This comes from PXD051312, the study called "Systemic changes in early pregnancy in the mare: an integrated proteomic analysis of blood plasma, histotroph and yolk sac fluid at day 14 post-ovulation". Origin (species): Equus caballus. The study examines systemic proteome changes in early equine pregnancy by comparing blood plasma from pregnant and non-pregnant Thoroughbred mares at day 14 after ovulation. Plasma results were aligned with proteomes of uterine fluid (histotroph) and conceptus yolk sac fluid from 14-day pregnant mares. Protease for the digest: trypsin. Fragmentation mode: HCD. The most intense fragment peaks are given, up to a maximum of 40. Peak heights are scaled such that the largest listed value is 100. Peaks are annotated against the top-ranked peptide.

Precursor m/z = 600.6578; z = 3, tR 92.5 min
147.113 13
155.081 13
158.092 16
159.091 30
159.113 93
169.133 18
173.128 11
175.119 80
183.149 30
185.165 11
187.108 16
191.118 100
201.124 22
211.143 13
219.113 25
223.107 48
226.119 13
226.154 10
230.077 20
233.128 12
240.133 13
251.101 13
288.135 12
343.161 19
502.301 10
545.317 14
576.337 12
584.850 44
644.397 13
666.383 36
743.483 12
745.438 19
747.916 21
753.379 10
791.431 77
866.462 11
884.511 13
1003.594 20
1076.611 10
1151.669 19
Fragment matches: a2 191.12, y1 175.12, y13 2+ 791.43, int. SY-CO 223.11, y10 2+ 584.85, y11 2+ 666.38, W immonium 159.09, int. PL-CO 183.15, b2 219.11, int. TV 201.12, y12 2+ 747.92, y6 745.44, y10-NH3 1151.67, y1-NH3 158.09, y4 545.32, int. PL 211.14, int. GP 155.08, y7-NH3 884.51, int. SY 251.10, b3-H2O 288.14, y10-NH3 2+ 576.34, int. TV-CO 173.13
Sequence: AFSYYGPLRTVWIAR - near certain
PTMs: none | Formula: C87H126N22O20 | Calculated monoisotopic mass: 1798.9519 Da | Precursor error: -0.2 ppm | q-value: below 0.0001 | From protein: Serine/arginine-rich splicing factor 7 (SRSF7, A0A9L0S897) | Order taken from the database: A1-F2, G6-R9, T10-V11, W12-A14